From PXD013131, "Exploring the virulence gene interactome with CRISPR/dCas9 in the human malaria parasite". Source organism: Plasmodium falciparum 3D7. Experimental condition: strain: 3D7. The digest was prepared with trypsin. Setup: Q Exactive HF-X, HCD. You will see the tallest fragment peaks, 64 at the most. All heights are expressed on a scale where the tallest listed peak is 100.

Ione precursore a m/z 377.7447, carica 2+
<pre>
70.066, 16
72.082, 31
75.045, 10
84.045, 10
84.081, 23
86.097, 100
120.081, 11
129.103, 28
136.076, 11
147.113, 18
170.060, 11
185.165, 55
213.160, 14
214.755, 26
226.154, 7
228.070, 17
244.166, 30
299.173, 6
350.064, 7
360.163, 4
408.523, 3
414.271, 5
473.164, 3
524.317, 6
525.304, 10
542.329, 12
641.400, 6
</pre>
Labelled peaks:
- 147.113: y1 +K
- 244.166: y2 +P
- 414.271: y4 +GL
- 542.329: y5 +Q
- 641.400: y6 +V
- 213.160: b2 +LV
- 129.103: y1-H2O
- 226.154: y2-H2O
- 525.304: y5-NH3
- 185.165: a2
- 299.173: QGL internal
- 70.066: imm P
- 72.082: imm V
- 84.045: imm Q-NH3
- 84.081: imm K-NH3
- 86.097: imm L/I
Candidate peptides:
#1 LVQGLPK (99%)
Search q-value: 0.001
Source protein: Sperm-specific protein Don juan (PF3D7_1413200, Q8ILW2)
Taxon: Plasmodium falciparum
Precursor neutral mass: 753.475 Da
Residues whose order the peaks leave open: G4-L5